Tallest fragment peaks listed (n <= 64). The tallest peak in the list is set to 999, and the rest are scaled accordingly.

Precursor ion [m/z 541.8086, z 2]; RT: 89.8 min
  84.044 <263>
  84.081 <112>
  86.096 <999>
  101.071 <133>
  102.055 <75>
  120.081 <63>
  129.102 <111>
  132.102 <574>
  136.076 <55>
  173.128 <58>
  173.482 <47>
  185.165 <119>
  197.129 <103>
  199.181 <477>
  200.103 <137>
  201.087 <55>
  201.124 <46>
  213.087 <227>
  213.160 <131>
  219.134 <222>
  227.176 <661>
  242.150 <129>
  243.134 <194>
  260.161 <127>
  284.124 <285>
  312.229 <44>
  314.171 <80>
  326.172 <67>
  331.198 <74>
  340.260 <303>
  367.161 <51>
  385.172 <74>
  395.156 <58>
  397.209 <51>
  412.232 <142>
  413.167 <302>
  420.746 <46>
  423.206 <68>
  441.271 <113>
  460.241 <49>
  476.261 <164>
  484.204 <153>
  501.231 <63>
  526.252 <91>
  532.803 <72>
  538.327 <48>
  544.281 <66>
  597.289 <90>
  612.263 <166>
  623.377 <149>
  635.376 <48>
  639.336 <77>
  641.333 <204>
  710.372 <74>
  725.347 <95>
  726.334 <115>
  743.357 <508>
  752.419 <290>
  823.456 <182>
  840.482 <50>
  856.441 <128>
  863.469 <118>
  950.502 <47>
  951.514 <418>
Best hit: LLLPDAEAQL
Conf.: confident, 99%
Modified residues: none | Formula: C49H83N11O16 | Monoisotopic mass: 1081.6019 Da | Explained intensity: 73% | Cleavages seen: 6 of 9 | Protein: Transmembrane protein 128 (TMEM128, Q5BJH2) | Protein positions: 15-24 | Taxon: Homo sapiens | Neutral mass: 1081.603 Da | Order not fixed by the main ion series: P4-A6
Assignments:
  84.044 <263> imm(E-H2O)
  84.081 <112> ?
  86.096 <999> imm(L/I)
  101.071 <133> imm(Q)
  102.055 <75> imm(E)
  120.081 <63> ?
  129.102 <111> ?
  132.102 <574> y1
  136.076 <55> ?
  173.128 <58> ?
  173.482 <47> ?
  185.165 <119> ?
  197.129 <103> ?
  199.181 <477> a2
  200.103 <137> internal-AQ
  201.087 <55> internal-AE
  201.124 <46> ?
  213.087 <227> internal-PD
  213.160 <131> ?
  219.134 <222> ?
  227.176 <661> b2
  242.150 <129> y2-H2O
  243.134 <194> y2-NH3
  260.161 <127> y2
  284.124 <285> internal-PDA
  312.229 <44> ?
  314.171 <80> y3-NH3
  326.172 <67> internal-LPD
  331.198 <74> y3
  340.260 <303> b3
  367.161 <51> ?
  385.172 <74> ?
  395.156 <58> ?
  397.209 <51> internal-LPDA
  412.232 <142> ?
  413.167 <302> internal-PDAE
  420.746 <46> ?
  423.206 <68> ?
  441.271 <113> ?
  460.241 <49> y4
  476.261 <164> ?
  484.204 <153> internal-PDAEA
  501.231 <63> ?
  526.252 <91> ?
  532.803 <72> parent-H2O++
  538.327 <48> ?
  544.281 <66> ?
  597.289 <90> ?
  612.263 <166> internal-PDAEAQ
  623.377 <149> b6
  635.376 <48> ?
  639.336 <77> ?
  641.333 <204> ?
  710.372 <74> ?
  725.347 <95> y7-H2O
  726.334 <115> y7-NH3
  743.357 <508> y7
  752.419 <290> b7
  823.456 <182> b8
  840.482 <50> ?
  856.441 <128> y8
  863.469 <118> ?
  950.502 <47> ?
  951.514 <418> b9

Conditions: Organism: Homo sapiens. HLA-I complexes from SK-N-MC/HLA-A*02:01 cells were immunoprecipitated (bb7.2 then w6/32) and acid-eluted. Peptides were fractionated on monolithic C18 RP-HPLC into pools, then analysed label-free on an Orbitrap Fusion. Sample details: run type: fraction series; strain: SK-N-MC expressing HLA-A*02:01; material: cells; health: Ewing sarcoma; treatment: interferon gamma; dose: 100 IU/mL; time: 24 h; extract: HLA class I peptides (bb7.2 immunoprecipitation); fraction: 5. Which protease was used? None; the peptides were measured undigested. Setup: Orbitrap Fusion, HCD.